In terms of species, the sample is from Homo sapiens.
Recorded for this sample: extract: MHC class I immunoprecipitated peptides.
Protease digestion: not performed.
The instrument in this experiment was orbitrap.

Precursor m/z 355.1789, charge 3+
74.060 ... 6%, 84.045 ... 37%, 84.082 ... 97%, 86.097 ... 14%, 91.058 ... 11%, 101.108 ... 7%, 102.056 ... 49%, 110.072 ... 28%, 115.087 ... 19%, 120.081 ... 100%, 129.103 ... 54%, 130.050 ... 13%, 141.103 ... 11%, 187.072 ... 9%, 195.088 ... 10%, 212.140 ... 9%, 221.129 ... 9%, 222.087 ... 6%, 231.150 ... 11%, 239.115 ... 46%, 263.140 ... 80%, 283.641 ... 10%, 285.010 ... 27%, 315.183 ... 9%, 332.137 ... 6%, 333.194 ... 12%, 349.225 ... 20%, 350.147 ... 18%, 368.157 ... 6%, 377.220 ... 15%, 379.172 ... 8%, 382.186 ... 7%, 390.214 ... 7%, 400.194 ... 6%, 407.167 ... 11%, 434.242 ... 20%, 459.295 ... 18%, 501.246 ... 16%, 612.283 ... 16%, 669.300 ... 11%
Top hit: KTFGETHPF (very high)
Molecular formula: C50H70N12O14; Bonds covered: 5 of 8; Protein match: Leukotriene A-4 hydrolase (LTA4H, P09960); Residues: 355-363; Precursor neutral mass: 1062.515 Da; Order taken from the database: K1-F3, P8-F9
Annotation:
- T immonium, 74.060
- E-H2O immonium, 84.045
- K-NH3 immonium, 84.082
- a(1), 101.108
- E immonium, 102.056
- H immonium, 110.072
- F immonium, 120.081
- b(2)-H2O, 212.140
- y(2), 263.140
- a(3), 349.225
- int ETH-H2O, 350.147
- int ETH, 368.157
- b(3), 377.220
- y(3)-H2O, 382.186
- y(3), 400.194
- b(4), 434.242
- y(4), 501.246
- y(5)-H2O, 612.283
- y(6)-H2O, 669.300